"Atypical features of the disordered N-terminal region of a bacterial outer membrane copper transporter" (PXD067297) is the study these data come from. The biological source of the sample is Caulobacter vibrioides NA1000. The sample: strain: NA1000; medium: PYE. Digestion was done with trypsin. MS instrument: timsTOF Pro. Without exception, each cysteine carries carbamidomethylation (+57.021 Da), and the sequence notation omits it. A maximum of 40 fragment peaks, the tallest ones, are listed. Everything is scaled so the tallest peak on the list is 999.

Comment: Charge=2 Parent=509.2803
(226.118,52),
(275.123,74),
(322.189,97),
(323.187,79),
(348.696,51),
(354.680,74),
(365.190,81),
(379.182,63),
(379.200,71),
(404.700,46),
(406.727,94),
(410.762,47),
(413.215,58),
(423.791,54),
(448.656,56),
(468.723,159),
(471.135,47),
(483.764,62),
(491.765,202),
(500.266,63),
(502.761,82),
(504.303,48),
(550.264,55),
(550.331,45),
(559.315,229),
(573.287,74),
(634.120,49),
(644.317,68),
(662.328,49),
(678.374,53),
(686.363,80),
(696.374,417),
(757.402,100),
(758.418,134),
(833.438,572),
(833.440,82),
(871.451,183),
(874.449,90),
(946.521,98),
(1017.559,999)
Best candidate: ALHHGGLANK, 0.99
Modified residues: none
Elemental formula: C44H72N16O12
Monoisotopic mass: 1016.5516 Da
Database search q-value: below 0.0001
Protein's organism: Caulobacter vibrioides
Order not shown by the fragments: none
Assignments:
mz,ion
1017.559,parent
833.438,y8
696.374,y7
559.315,y6
871.451,b9
757.402,b8
946.521,y9
322.189,b3
365.190,int HGGL
686.363,b7
573.287,b6
348.696,y7++